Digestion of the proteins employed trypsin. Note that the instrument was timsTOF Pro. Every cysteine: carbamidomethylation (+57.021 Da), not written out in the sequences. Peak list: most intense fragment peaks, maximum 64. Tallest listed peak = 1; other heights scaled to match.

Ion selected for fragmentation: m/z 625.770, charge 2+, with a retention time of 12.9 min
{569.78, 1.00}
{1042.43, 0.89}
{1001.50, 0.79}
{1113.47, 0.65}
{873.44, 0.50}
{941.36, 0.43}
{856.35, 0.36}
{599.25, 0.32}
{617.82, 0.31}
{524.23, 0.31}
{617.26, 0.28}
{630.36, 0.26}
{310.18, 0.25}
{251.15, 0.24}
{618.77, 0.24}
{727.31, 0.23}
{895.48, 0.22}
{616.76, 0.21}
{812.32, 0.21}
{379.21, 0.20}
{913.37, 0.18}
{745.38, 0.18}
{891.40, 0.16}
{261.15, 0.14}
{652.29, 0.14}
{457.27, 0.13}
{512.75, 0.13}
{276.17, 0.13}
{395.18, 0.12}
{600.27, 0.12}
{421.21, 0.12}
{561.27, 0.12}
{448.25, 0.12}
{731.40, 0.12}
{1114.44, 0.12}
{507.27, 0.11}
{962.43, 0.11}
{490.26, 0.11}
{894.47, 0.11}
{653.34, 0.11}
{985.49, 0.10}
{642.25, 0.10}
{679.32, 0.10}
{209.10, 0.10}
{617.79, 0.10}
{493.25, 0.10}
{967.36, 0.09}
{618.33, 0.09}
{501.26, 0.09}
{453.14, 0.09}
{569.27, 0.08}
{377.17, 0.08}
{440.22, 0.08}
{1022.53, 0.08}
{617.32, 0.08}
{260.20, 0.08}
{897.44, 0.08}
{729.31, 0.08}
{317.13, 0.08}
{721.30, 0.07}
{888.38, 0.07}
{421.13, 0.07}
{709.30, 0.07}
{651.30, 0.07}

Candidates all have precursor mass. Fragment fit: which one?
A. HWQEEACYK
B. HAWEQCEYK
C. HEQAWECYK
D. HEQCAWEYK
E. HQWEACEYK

Answer: B (HAWEQCEYK).

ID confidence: 99%
Fragment assignments: 310.18 [y2+]; 599.25 [y4+]; 727.31 [y5+]; 856.35 [y6+]; 1042.43 [y7+]; 1113.47 [y8+]; 209.10 [b2+]; 395.18 [b3+]; 524.23 [b4+]; 652.29 [b5+]; 812.32 [b6+]; 941.36 [b7+]; 421.21 [y3-H2O+]; 709.30 [y5-H2O+]; 377.17 [b3-H2O+]; 616.76 [p-H2O++]; 617.26 [p-NH3++]; 453.14 [int(CEY)]